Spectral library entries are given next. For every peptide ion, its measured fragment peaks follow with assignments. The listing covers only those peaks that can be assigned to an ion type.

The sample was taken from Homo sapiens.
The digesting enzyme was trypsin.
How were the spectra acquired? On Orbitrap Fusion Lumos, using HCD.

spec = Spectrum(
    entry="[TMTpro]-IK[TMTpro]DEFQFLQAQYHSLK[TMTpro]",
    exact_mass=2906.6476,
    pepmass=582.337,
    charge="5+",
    Mz=np.array([110.071,120.081,242.150,245.077,276.134,301.129,305.214,328.162,385.746,389.218,394.751,418.299,425.804,451.320,476.283,483.318,531.307,531.803,540.312,547.839,564.405,575.831,621.373,630.855,631.350,639.860,651.436,685.403,696.402,750.425,758.937,769.936,788.495,825.455,825.954,934.535,951.558]),
    h=np.array([6.2,72.9,4.1,2.6,5.0,4.9,5.0,3.3,2.8,2.7,8.0,7.0,13.0,26.8,3.8,36.0,2.4,3.1,3.6,100.0,14.2,13.3,38.4,10.9,19.7,10.3,29.8,56.5,13.8,4.5,15.3,11.6,19.6,2.5,3.3,2.5,6.8]),
    ion=["imm H","imm F","int LQ","int DE","int FQ","int YH","tag ion","int QAQ","y4-H2O++","int QFL","y4++","b1","b2++","y1","y5++","b3++","y6-H2O++","y6-NH3++","y6++","b4++","y2","y7++","b5++","y8-H2O++","y8-NH3++","y8++","y3","b6++","y9++","b7-NH3++","b7++","y10++","y4","y11-NH3++","y11-NH3++ iso1","y5-NH3","y5"]
)
How sure: 99%

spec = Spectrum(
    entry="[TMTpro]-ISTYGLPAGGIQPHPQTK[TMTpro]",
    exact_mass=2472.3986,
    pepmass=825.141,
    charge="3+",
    Mz=np.array([110.071,207.124,226.118,235.119,283.140,305.214,363.177,389.243,390.304,396.224,418.299,448.767,451.320,457.772,505.331,506.299,524.282,552.368,561.817,588.368,606.378,680.427,683.891,751.429,767.936,768.438,777.479,848.970,849.471,896.526,911.551,914.538,939.547,1011.590,1107.636,1121.629,1122.625,1164.656,1221.678,1334.763,1366.773,1462.821,1463.824,1534.864,1535.865]),
    h=np.array([7.3,13.4,6.6,21.3,11.6,7.2,2.7,10.4,8.1,8.4,20.9,3.2,10.4,5.8,7.3,9.5,11.2,16.2,4.4,3.2,8.5,5.5,3.0,2.4,11.5,16.3,100.0,4.0,5.2,4.0,12.0,6.1,66.6,24.5,4.5,2.3,3.1,2.9,10.0,8.0,2.4,8.9,10.0,8.4,10.1]),
    ion=["imm H","int PH-CO","int QP","int PH","int PAGG","tag ion","int QPH","y4++","a1","int GIQP","b1","y5-H2O++","y1","y5++","b2","y6++","int PAGGIQ","y2","y7-NH3++","b3-H2O","b3","y3","y10++","b4-H2O","y12++","y12++ iso1","y4","b14++","b14++ iso1","y5-H2O","a6","y5","b6","y6","b8","y7-H2O","y7-NH3","b9","b10","b11","y10","b12","b12 iso1","y12","y12 iso1"]
)
How sure: 99%